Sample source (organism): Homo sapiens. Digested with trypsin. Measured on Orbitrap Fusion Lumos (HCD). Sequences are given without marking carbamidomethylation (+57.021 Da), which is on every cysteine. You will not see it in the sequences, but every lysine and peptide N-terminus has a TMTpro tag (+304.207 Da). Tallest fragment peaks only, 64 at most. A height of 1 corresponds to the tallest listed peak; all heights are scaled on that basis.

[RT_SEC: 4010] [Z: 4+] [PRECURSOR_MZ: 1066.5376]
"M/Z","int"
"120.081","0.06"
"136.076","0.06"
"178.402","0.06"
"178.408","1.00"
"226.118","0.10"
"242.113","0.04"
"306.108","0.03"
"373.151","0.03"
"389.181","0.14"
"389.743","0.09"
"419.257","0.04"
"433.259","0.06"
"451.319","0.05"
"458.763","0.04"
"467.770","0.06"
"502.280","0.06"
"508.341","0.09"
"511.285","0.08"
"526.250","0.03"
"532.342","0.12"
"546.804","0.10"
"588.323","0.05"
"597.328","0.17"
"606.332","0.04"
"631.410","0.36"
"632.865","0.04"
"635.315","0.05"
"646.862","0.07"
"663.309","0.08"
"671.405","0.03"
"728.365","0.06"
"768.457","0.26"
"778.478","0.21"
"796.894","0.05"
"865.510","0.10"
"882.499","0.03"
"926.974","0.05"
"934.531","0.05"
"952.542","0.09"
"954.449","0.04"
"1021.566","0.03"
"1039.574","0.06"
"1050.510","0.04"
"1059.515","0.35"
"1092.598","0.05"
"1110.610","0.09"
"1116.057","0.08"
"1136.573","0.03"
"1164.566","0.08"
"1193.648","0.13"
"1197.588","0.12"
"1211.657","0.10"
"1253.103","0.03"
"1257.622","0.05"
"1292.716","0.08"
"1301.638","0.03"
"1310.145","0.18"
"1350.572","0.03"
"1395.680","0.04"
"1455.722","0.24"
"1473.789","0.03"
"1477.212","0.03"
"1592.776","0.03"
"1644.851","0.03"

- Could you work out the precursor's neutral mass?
  4262.121 Da, calculated as (m/z − 1.00728) × 4.

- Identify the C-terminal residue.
  The residue is lysine (K).

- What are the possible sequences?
  NLVFSSSATVYGNPQYLPLDEAHPTGGCTNPYGK 99%

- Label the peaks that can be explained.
  631.41  b3
1059.52  y17++
768.46  y4
1455.72  y11
778.48  b4
1310.15  y21++
389.18  PQY internal
1193.65  b9-H2O
1197.59  y19++
532.34  b2
226.12  PQ internal
865.51  b5
1211.66  b9
952.54  b6
508.34  y2
1110.61  b8
1116.06  y18++
663.31  PLDEAH internal
1292.72  b10-H2O
728.37  y11++
120.08  immonium F
1039.57  b7
136.08  immonium Y
451.32  y1
934.53  b6-H2O
796.89  y12++
1257.62  y9
1092.60  b8-H2O
419.26  b1
954.45  y15++
1395.68  y23++
1050.51  y17-H2O++
1021.57  b7-H2O
882.50  y5
1477.21  y24++
1473.79  b11
526.25  PLDEA internal
1253.10  y20-NH3++
1301.64  y21-NH3++
1644.85  b13
1592.78  y12
671.41  y3